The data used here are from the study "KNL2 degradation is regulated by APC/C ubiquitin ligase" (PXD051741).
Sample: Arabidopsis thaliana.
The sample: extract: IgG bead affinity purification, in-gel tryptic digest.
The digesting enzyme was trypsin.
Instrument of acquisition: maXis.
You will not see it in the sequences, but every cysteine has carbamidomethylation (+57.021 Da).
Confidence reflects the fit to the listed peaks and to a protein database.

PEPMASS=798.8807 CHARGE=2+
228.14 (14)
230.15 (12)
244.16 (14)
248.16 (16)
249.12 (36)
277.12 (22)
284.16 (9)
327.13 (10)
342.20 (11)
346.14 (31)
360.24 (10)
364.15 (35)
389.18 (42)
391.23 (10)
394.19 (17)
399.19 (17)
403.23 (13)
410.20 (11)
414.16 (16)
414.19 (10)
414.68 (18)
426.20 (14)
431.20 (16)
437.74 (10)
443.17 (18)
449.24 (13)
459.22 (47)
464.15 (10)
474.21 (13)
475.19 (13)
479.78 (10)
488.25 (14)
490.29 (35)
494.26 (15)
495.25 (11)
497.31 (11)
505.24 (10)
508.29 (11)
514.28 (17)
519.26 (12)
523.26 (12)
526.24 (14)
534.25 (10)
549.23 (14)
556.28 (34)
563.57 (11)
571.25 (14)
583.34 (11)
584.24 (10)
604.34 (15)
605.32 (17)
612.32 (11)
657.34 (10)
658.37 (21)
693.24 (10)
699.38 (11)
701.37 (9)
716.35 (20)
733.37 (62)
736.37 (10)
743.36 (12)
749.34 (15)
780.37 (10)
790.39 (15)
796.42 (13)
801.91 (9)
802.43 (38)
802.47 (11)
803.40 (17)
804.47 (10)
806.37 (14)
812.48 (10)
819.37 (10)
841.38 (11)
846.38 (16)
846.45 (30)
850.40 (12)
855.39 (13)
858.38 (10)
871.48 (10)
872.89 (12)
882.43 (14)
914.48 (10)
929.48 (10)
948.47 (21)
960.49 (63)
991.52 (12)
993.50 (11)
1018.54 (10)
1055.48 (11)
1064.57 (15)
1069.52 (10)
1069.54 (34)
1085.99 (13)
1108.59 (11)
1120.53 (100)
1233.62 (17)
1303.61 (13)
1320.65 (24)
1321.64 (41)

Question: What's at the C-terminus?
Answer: Lysine, i.e. K.

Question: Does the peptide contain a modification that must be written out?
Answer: None to report.

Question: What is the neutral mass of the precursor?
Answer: 1595.747 Da = 2 × (m/z − 1.00728).

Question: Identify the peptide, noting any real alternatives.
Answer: FESLCNIQDEITK
Assignment confidence: 0.99
Lower-ranked matches: none

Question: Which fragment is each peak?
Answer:
248.16,y_2
490.29,y_4
605.32,y_5
733.37,y_6
846.45,y_7
960.49,y_8
1120.53,y_9
1233.62,y_10
1320.65,y_11
277.12,b_2
364.15,b_3
230.15,y_2-H2O
716.35,y_6-NH3
1303.61,y_11-NH3
346.14,b_3-H2O
459.22,b_4-H2O
846.38,b_7-H2O
249.12,a_2

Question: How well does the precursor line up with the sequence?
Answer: Theoretical m/z = 798.8823, thus error = -2.1 ppm.